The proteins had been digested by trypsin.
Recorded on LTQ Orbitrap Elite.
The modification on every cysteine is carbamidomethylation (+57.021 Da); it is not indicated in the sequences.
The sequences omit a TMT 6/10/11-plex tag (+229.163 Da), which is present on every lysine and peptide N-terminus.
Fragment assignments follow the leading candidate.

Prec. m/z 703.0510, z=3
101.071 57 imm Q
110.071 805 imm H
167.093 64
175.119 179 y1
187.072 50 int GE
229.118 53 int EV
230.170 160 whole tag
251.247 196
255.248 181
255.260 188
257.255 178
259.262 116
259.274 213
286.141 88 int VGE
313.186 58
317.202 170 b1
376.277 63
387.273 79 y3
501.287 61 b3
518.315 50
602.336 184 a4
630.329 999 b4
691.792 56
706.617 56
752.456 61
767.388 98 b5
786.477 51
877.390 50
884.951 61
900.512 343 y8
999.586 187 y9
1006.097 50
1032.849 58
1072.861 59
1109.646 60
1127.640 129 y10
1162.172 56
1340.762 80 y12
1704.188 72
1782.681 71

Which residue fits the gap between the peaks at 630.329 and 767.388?
The spacing of 137.059 matches histidine (H), whose residue mass is 137.059.

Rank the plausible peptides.
SPSEHNVQVGEVVEIVR
Chance of being right: 99%

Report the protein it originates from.
F-BAR domain-containing protein (MGAL_10B010343, A0A8B6HS40), residues 220 to 236.

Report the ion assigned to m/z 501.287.
The ion b3 accounts for m/z 501.287: the first 3 residues (SPS), charge 1+.